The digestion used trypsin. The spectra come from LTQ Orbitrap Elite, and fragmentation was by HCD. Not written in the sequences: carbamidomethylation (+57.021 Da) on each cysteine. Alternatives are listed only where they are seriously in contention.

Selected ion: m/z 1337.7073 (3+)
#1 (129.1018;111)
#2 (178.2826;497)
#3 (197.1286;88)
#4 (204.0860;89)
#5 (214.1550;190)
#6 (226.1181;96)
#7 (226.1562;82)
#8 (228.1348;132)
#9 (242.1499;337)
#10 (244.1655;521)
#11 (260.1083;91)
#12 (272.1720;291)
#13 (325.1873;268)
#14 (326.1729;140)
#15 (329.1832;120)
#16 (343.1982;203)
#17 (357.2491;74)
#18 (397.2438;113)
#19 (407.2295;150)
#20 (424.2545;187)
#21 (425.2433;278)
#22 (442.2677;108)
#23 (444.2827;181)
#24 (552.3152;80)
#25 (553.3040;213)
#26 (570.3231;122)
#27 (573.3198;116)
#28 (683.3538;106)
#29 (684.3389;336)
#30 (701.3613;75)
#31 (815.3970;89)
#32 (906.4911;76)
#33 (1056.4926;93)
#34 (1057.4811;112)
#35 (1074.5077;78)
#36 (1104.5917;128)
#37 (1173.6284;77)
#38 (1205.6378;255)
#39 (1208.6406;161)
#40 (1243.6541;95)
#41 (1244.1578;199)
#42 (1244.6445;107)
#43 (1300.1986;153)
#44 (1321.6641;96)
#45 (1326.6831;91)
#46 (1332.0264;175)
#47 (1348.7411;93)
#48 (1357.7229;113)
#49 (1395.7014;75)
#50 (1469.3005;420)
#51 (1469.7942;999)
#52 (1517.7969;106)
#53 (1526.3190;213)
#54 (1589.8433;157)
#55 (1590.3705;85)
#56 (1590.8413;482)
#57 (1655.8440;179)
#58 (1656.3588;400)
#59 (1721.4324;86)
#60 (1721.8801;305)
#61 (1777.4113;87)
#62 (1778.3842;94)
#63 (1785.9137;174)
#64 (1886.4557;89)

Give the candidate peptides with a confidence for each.
#1 QLTVQMMQNPQILAALQERLDGLVDTPTGYIESLPK (confident)

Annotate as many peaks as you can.
244.1655 [y2+], 357.2491 [y3+], 444.2827 [y4+], 573.3198 [y5+], 425.2433 [y7++], 906.4911 [y8+], 1104.5917 [y10+], 1205.6378 [y11+], 1589.8433 [y15+], 1243.6541 [y23++], 1300.1986 [y24++], 1469.3005 [y27++], 1526.3190 [y28++], 242.1499 [b2+], 343.1982 [b3+], 442.2677 [b4+], 570.3231 [b5+], 701.3613 [b6+], 1074.5077 [b9+], 129.1018 [y1-H2O+], 226.1562 [y2-H2O+], 1517.7969 [y28-NH3++], 325.1873 [b3-H2O+], 326.1729 [b3-NH3+], 424.2545 [b4-H2O+], 552.3152 [b5-H2O+], 553.3040 [b5-NH3+], 683.3538 [b6-H2O+], 684.3389 [b6-NH3+], 1056.4926 [b9-H2O+], 1057.4811 [b9-NH3+], 214.1550 [a2+], 1332.0264 [precursor-NH3+++], 226.1181 [internal-PQ], 228.1348 [internal-VQ], 260.1083 [internal-QM], 329.1832 [internal-TVQ], 1244.1578 [y23++ iso1], 1469.7942 [y27++ iso1]

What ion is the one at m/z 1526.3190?
The m/z 1526.3190 peak is y28++, meaning the last 28 residues (NPQILAALQERLDGLVDTPTGYIESLPK), charge 2+.

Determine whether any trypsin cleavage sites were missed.
The peptide has 1, after R19.

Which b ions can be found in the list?
b2, b3, b4, b5, b6 and b9.